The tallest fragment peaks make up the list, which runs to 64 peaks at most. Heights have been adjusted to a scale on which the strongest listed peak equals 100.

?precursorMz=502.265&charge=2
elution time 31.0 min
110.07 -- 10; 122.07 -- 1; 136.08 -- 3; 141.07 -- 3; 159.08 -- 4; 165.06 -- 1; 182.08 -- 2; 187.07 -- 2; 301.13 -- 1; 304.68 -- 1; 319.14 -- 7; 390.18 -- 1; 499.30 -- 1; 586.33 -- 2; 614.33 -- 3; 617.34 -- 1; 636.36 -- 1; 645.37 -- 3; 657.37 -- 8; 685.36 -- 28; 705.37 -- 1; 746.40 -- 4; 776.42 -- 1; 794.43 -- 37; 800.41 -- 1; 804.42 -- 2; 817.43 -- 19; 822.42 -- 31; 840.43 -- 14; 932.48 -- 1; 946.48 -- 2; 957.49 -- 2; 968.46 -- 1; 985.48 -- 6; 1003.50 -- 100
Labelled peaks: Imm-H = 110.07, b2 = 159.08, Imm-Y = 136.08, b2-H2O = 141.07, y1 = 182.08, b7-H2O = 705.37, y5 = 617.34, y8 = 932.48
Likeliest peptide: ASDIAKHVY
Assignment confidence: 0.90
Lower-ranked matches: none
Modifications: none | Formula: C45H70N12O14 | Calculated monoisotopic mass: 1002.5134 Da | Intensity explained: 8% | Backbone bonds with an ion: 4 of 8 | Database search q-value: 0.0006 | Taxon: Homo sapiens
Likely also present: GEASRLAHY/2 at m/z 502.25, with b2 = 187.07, y2 = 319.14, y3 = 390.18, b6 = 614.33, b7 = 685.36, y6 = 746.40, y7 = 817.43, b8 = 822.42, y8 = 946.48

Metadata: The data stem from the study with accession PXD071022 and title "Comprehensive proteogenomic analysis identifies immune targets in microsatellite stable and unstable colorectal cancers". Origin (species): Homo sapiens. Conditions of this sample: material: primary tumor tissue (colon); clinical group: colorectal signet ring cell carcinoma; extract: HLA class I peptides (W6/32 immunoprecipitation). The analysis was done without digesting the sample with a protease. Mass spectrometer: Orbitrap Ascend.